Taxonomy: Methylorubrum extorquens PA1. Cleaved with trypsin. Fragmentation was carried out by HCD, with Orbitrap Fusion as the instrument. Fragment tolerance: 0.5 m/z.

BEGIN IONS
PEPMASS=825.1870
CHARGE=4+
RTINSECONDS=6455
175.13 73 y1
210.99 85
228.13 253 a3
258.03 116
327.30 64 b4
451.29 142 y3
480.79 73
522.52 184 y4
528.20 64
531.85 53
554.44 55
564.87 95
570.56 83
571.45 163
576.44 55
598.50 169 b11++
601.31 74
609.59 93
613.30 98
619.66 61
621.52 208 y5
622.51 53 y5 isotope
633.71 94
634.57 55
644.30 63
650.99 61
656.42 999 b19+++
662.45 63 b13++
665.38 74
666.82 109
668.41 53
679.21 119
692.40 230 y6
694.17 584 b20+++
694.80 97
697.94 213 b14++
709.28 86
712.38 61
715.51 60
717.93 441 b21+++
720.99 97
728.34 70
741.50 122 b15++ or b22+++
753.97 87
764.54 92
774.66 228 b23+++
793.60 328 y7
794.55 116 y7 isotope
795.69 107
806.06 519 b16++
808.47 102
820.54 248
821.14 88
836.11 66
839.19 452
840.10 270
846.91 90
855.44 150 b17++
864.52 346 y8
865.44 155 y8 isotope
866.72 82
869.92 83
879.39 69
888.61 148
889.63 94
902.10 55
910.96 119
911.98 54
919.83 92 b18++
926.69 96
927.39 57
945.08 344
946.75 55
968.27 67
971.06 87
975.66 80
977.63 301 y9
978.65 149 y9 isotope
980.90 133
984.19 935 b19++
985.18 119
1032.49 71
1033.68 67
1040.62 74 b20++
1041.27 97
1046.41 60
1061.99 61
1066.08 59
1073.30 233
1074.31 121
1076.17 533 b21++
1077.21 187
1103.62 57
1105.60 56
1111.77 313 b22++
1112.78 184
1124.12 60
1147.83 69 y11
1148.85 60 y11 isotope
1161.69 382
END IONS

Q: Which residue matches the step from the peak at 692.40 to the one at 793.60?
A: Measured gap 101.20 versus residue mass 101.05: a match to threonine (T).

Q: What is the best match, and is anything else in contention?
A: AALADARPYHEAGASEVQELAAVLATAVAYLR
Chance of being right: 99%